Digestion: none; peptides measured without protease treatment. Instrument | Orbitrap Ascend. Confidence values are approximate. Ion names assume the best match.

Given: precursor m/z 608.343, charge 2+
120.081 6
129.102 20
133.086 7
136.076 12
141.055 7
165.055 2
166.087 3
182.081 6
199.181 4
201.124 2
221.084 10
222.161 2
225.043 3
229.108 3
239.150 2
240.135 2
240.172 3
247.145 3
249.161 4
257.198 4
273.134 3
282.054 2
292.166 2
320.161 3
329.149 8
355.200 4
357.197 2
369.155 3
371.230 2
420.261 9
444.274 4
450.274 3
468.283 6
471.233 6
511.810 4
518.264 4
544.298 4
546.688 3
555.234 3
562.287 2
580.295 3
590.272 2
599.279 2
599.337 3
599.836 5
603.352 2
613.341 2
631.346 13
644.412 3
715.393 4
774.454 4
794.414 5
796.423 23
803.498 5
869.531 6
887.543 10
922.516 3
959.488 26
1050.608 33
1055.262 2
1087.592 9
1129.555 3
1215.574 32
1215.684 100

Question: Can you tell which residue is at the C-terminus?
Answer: Phenylalanine, i.e. F.

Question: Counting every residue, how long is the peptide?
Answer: Peptide length = 9 residues.

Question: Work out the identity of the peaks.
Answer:
mz,ion
1215.684,precursor
1050.608,b8
959.488,y7
796.423,y6
631.346,int PEKLY
136.076,imm. Y
887.543,b7
420.261,b3
1087.592,y8
329.149,y2
468.283,int PEKL
869.531,b7-H2O
120.081,imm. F
599.836,precursor-NH3²⁺
355.200,int PEK
544.298,y8²⁺
518.264,int KYPE
257.198,b2
444.274,b7²⁺
774.454,b6
166.087,y1
599.337,precursor-H2O²⁺
240.172,b2-NH3
371.230,int EKL

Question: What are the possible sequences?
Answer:
* KKYPEKLYF (secure)

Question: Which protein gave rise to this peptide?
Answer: Mediator of RNA polymerase II transcription subunit 23 (MED23, Q9ULK4), residues 926 to 934.

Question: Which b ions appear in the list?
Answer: b2, b3, b6, b7 and b8.

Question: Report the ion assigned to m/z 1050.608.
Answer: The ion at m/z 1050.608 is b8, corresponding to the first 8 residues (KKYPEKLY), charge 1+.

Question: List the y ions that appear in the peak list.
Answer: y1, y2, y6, y7 and y8.